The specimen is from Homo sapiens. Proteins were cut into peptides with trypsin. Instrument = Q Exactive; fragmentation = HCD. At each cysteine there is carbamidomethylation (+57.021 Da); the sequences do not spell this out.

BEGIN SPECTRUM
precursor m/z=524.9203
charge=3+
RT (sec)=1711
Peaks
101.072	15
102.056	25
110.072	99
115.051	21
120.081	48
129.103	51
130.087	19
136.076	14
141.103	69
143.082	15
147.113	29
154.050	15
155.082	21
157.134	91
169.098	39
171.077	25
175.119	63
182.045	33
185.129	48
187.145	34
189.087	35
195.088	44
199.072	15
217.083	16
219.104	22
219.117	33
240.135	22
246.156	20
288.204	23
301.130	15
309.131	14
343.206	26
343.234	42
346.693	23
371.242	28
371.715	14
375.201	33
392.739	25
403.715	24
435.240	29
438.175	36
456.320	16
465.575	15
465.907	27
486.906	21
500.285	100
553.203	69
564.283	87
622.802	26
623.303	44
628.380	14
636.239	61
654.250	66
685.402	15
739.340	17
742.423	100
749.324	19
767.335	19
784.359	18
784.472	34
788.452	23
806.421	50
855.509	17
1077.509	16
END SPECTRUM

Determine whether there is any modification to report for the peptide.
Yes, it has a diglycine remnant of ubiquitin on K8 and oxidation on M10.

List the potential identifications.
HGNEDTIK[GG]EM[Oxidation]LR 99%

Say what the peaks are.
742.423 y5-CH4SO
500.285 y4-CH4SO
110.072 imm(H)
564.283 y4
553.203 b5
654.250 b6
175.119 y1
636.239 b6-H2O
806.421 y5
195.088 b2
438.175 b4
435.240 y3
371.242 y3-CH4SO
102.056 imm(E)
403.715 y5^2+
288.204 y2
749.324 b7-H2O
767.335 b7
739.340 a7
855.509 y6-CH4SO
371.715 y5-CH4SO^2+
309.131 b3

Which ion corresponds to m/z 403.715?
Identity of m/z 403.715: y5^2+ - the last 5 residues (KEMLR), charge 2+.

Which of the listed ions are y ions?
y1, y2, y3, y4 and y5.